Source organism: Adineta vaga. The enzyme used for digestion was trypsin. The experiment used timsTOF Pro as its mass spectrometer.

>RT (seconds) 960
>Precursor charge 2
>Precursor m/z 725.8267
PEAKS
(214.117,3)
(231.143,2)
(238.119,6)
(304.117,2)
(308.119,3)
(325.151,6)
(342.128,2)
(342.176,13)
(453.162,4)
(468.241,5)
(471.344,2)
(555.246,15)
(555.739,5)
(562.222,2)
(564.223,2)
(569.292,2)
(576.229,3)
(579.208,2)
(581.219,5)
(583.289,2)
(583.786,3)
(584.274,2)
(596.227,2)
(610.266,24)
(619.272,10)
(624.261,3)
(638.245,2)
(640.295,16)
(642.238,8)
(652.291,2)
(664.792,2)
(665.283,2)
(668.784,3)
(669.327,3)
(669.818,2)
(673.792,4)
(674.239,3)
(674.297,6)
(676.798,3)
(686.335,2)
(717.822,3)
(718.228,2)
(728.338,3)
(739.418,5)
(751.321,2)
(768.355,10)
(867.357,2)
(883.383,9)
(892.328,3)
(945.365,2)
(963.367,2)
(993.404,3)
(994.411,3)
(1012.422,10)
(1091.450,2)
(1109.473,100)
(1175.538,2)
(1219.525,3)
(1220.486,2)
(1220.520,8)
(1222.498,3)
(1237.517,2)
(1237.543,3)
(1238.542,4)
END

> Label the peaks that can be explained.
468.241 is y4; 640.295 is y6 +GD; 768.355 is y7 +Q; 883.383 is y8 +D; 1012.422 is y9 +E; 1109.473 is y10 +P; 555.246 is y10 2+; 1237.543 is y11 +Q; 619.272 is y11 2+; 214.117 is b2 +NV; 342.176 is b3 +Q; 751.321 is y7-NH3; 994.411 is y9-H2O; 1091.450 is y10-H2O; 1219.525 is y11-H2O; 1220.520 is y11-NH3; 610.266 is y11-H2O 2+; 325.151 is b3-NH3; 665.283 is b6-H2O; 342.128 is int. PED; 642.238 is int. PEDQGD; 1238.542 is y11 isotope

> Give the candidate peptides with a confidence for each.
* NVQPEDQGDYSAK - 0.99

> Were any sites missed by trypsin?
Missed cleavages: none.

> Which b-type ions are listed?
b2 and b3.

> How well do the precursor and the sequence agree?
Computed m/z 725.8259, giving +1.1 ppm error.

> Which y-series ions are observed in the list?
y4, y6, y7, y8, y9, y10 and y11.